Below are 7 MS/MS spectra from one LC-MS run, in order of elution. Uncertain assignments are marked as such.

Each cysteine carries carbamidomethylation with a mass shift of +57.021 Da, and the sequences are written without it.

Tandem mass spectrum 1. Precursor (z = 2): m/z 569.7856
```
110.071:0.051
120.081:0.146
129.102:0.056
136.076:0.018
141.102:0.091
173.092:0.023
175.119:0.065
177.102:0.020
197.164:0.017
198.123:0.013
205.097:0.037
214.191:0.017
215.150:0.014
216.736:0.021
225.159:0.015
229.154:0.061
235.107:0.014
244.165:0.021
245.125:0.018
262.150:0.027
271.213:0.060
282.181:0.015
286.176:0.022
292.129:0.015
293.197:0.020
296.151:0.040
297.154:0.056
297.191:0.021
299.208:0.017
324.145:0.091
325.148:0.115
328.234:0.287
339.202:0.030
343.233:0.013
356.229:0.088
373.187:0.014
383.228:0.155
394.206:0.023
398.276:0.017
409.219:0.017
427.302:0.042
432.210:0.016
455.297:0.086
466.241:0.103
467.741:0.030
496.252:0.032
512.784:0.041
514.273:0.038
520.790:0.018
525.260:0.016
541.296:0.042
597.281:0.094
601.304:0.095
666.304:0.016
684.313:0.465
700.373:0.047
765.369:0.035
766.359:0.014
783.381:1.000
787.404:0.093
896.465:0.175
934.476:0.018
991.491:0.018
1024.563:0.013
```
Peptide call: FGFSVSHTTR - very strong, 99%
Identified fragments: {"110.071": "immonium H", "120.081": "immonium F", "175.119": "y1", "177.102": "a2", "205.097": "b2", "394.206": "y7++", "432.210": "b8++", "467.741": "y8++", "496.252": "y9++", "514.273": "y4", "601.304": "y5", "700.373": "y6", "787.404": "y7", "934.476": "y8", "991.491": "y9"}

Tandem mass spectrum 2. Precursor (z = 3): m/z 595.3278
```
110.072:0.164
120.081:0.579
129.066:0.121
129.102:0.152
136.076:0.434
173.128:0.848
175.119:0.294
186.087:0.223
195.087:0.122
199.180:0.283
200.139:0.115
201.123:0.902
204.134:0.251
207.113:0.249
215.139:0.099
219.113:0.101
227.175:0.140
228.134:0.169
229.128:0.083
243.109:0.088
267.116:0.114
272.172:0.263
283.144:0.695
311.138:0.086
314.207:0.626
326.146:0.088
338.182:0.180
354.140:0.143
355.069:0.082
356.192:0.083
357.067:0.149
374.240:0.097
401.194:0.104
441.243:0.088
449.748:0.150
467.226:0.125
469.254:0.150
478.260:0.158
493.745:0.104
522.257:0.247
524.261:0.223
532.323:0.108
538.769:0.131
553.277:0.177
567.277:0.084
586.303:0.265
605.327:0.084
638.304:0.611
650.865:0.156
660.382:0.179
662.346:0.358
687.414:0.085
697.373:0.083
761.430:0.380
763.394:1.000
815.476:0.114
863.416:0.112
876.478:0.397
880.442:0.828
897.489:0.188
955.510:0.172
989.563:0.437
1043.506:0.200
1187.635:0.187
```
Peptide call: GAGANIIPSSTGAAK[GG]AVGK - strong, 90%
Identified fragments: {"129.066": "b2", "129.102": "y1-H2O", "186.087": "b3", "204.134": "y2", "354.140": "b5-NH3", "374.240": "y4", "467.226": "b6-NH3", "650.865": "y13++", "687.414": "y6", "815.476": "y8", "1187.635": "y12"}
Likely interfering peptide: TVLITGSSGGIGK [z=2] - b2 201.123, b3 314.207, y7 605.327, y8 662.346, y9 763.394, y10 876.478, y11 989.563

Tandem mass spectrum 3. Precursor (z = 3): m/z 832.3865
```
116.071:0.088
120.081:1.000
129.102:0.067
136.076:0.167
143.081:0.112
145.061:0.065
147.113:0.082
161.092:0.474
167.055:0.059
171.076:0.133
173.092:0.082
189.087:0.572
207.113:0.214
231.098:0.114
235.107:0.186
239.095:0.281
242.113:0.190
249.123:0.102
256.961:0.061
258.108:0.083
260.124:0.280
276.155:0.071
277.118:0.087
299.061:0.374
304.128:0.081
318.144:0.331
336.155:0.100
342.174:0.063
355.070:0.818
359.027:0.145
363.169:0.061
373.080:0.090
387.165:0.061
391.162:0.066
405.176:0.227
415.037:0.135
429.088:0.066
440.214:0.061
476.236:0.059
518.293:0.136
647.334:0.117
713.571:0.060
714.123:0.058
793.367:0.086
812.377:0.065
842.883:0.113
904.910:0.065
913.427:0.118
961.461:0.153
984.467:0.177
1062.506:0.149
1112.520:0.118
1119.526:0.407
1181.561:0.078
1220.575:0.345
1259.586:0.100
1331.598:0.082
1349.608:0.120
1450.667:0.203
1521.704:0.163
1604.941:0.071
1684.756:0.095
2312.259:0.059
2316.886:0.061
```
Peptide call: TSFSSSTLYATETGTEGQEK[GG]EK - very strong, 99%
Identified fragments: {"120.081": "immonium F", "129.102": "y1-H2O", "136.076": "immonium Y", "147.113": "y1", "161.092": "a2", "171.076": "b2-H2O", "173.092": "internal AT", "189.087": "b2", "207.113": "internal SF-CO", "231.098": "internal TE", "235.107": "internal SF", "242.113": "internal TGT-H2O", "258.108": "internal QE", "260.124": "internal TGT", "276.155": "y2", "318.144": "b3-H2O", "336.155": "b3", "405.176": "b4-H2O", "518.293": "y3", "647.334": "y4", "793.367": "b8-H2O", "842.883": "y14++", "961.461": "y7", "984.467": "y17-H2O++", "1062.506": "y8", "1119.526": "y9", "1220.575": "y10", "1331.598": "y11-H2O", "1349.608": "y11", "1450.667": "y12", "1521.704": "y13", "1684.756": "y14"}

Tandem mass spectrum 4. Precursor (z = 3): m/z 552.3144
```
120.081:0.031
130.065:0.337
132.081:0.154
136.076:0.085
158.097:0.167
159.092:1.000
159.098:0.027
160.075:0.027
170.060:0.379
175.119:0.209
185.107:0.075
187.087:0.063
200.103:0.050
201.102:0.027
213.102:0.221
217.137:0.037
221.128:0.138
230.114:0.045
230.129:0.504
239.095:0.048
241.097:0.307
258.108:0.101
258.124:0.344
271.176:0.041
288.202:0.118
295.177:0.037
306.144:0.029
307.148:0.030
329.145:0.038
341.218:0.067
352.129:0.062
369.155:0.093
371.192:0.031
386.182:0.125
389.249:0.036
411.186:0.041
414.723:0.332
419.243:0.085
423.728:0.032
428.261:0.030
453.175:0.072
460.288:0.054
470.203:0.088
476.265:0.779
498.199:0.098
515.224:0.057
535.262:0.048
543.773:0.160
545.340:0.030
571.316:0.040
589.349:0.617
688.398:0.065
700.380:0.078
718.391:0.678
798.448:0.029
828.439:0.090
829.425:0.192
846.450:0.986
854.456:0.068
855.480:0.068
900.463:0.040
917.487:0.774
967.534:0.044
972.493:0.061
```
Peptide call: YGLNHVVALVEAKK[GG] - weak, 55%; else YGLNHVVALVEAK[GG]K - very weak, 35%
The fragments leave the site open.
Identified fragments, taking the likeliest candidate: {"136.076": "immonium Y", "389.249": "y2", "460.288": "y3", "571.316": "y4-H2O", "688.398": "y5", "854.456": "b8", "967.534": "b9"}
Likely interfering peptide: WAQELGMIR [z=2] - y1 175.119, b2 258.124, y2 288.202, b3 386.182, y3 419.243, y4 476.265, b4 515.224, y5 589.349, y6 718.391, y7 846.450, y8 917.487

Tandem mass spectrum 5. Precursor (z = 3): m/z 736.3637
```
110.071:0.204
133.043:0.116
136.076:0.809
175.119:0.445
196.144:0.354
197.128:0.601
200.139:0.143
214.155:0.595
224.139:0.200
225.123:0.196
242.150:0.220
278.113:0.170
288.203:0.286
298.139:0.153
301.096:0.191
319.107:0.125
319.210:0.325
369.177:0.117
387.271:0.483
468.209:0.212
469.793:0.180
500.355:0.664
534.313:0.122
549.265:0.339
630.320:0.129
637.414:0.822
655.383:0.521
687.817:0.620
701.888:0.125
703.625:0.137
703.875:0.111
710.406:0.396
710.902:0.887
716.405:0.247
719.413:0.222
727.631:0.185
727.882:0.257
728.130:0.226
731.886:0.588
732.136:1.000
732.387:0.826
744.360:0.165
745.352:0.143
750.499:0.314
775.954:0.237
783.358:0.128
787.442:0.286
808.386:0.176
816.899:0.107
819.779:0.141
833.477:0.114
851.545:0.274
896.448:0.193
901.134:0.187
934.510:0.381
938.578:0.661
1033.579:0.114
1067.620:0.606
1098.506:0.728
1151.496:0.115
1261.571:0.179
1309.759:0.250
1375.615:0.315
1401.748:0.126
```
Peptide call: ASCIDSTAPAEAVFAAEVK[GG]R - strong, 90%
Identified fragments: {"133.043": "immonium C(cam)", "175.119": "y1", "301.096": "b3-H2O", "319.107": "b3", "716.405": "y5", "787.442": "y6", "934.510": "y7", "1033.579": "y8", "1401.748": "y12"}

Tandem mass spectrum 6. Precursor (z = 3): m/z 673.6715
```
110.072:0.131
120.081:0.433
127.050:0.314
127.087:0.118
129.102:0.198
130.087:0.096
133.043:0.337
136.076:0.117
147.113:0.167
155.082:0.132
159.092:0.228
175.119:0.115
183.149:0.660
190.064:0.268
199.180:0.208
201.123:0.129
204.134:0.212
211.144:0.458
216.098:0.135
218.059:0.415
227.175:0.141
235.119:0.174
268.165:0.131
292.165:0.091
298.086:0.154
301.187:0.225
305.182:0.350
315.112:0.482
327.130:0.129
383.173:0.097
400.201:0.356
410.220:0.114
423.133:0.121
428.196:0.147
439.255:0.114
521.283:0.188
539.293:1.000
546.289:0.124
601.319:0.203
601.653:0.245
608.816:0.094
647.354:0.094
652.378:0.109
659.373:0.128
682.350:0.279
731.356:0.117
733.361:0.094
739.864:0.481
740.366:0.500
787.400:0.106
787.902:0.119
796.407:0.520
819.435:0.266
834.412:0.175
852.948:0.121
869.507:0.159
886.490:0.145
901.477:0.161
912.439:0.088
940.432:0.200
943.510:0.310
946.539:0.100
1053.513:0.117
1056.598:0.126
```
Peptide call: CGPLIDFCLGPHIPHTGK - very strong, 99%
Identified fragments: {"110.072": "immonium H", "120.081": "immonium F", "127.087": "internal GP-CO", "129.102": "y1-H2O", "130.087": "y1-NH3", "133.043": "a1", "147.113": "y1", "155.082": "internal GP", "183.149": "internal PL-CO", "190.064": "a2", "199.180": "internal LI-CO", "204.134": "y2", "211.144": "internal PL", "218.059": "b2", "227.175": "internal LI", "235.119": "internal PH", "268.165": "internal GPL", "305.182": "y3", "315.112": "b3", "400.201": "a4", "423.133": "internal DFC", "428.196": "b4", "439.255": "internal PLID", "521.283": "y5-H2O", "539.293": "y5", "601.319": "y16+++", "601.653": "y16+++ isotope", "608.816": "y11++", "652.378": "y6", "682.350": "y12++", "731.356": "y13-NH3++", "739.864": "y13++", "740.366": "y13++ isotope", "787.400": "y14-H2O++", "787.902": "y14-H2O++ isotope", "796.407": "y14++", "852.948": "y15++", "886.490": "y8", "901.477": "y16++", "943.510": "y9", "1056.598": "y10"}

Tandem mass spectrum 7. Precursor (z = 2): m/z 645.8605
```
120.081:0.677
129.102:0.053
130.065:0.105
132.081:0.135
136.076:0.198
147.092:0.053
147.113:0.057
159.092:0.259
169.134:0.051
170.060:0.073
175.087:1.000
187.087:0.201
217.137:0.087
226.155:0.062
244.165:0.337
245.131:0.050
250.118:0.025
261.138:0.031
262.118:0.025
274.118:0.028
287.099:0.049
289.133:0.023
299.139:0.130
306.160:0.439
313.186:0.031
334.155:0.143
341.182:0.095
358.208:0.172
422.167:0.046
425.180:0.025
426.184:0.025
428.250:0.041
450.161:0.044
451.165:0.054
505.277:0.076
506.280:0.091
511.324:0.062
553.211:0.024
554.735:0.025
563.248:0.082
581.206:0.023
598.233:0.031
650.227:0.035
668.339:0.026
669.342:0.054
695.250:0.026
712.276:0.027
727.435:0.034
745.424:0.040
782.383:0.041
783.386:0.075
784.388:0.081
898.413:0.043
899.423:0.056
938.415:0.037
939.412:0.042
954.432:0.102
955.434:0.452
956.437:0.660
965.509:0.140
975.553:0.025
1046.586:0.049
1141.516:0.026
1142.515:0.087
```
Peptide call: IMATFSVLPSPK - very strong, 99%
Identified fragments: {"120.081": "immonium F", "129.102": "y1-H2O", "147.113": "y1", "217.137": "a2", "226.155": "y2-H2O", "244.165": "y2", "245.131": "b2", "313.186": "y3-H2O", "428.250": "y4", "727.435": "y7", "975.553": "y9", "1046.586": "y10"}
Likely interfering peptide: FWGDNYFNPK [z=2] - b2 334.155, y3 358.208, y4 505.277, y5 668.339, y6 782.383, y8 954.432

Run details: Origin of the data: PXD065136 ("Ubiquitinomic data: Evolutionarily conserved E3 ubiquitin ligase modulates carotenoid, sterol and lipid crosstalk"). The sample is from Phaffia rhodozyma. Experimental condition: strain: CBS 6938; genotype: wild type; material: cells; time: 12 h culture; extract: K-ε-GG ubiquitin remnant peptide enrichment. The proteins were cleaved with trypsin. Instrument: Q Exactive HF-X (fragmentation by HCD).